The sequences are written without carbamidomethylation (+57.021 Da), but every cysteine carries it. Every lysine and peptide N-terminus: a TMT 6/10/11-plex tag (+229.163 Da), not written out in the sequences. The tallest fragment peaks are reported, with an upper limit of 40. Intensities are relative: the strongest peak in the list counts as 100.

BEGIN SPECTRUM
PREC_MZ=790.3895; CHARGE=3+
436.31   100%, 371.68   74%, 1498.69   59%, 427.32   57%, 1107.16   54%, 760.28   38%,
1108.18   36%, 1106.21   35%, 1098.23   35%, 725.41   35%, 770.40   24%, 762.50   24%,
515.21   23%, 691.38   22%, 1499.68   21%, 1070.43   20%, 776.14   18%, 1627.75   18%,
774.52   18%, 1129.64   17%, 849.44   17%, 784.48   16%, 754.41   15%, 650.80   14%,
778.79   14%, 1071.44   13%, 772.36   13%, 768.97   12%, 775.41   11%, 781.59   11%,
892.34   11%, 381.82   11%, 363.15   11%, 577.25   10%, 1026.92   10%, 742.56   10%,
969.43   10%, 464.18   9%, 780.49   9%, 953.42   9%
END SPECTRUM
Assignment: SFLNASCTLCDEPISNRR
Match confidence: confident
Theoretical neutral mass: 2368.1467 Da | Error: +0.0 ppm | Protein: Protein STE5 (STE5, P32917) | Species: Saccharomyces cerevisiae | Neutral mass: 2368.147 Da | Residues the ladder does not order: C7-D11, P13-R17
Peaks accounted for: 371.68 is y6++; 381.82 is b5++; 427.32 is y3-H2O; 436.31 is a2; 464.18 is b2; 515.21 is y4-NH3; 577.25 is b3; 691.38 is b4; 725.41 is y6-NH3; 742.56 is y6; 762.50 is b5; 784.48 is precursor-H2O+++; 849.44 is b6; 953.42 is y16++; 969.43 is y8-NH3; 1026.92 is y17++; 1098.23 is b17++; 1498.69 is b11; 1499.68 is b11 isotope; 1627.75 is b12

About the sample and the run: The sample was sourced from Saccharomyces cerevisiae. Reduction (TCEP), alkylation (iodoacetamide), chloroform-methanol cleanup, trypsin digestion, Sep-Pak desalting, TMT 2-plex labelling, basic-pH C18 fractionation into super-fractions, nano-LC C18 on Orbitrap Fusion/Lumos with CID MS2 ion trap and SPS-HCD MS3 (multinotch). Sample conditions: run type: fraction series; method: TMT 2-plex, multinotch SPS-MS3, Orbitrap Fusion; fraction: super-fraction 6. Expect fragment mass errors of up to 0.5 m/z.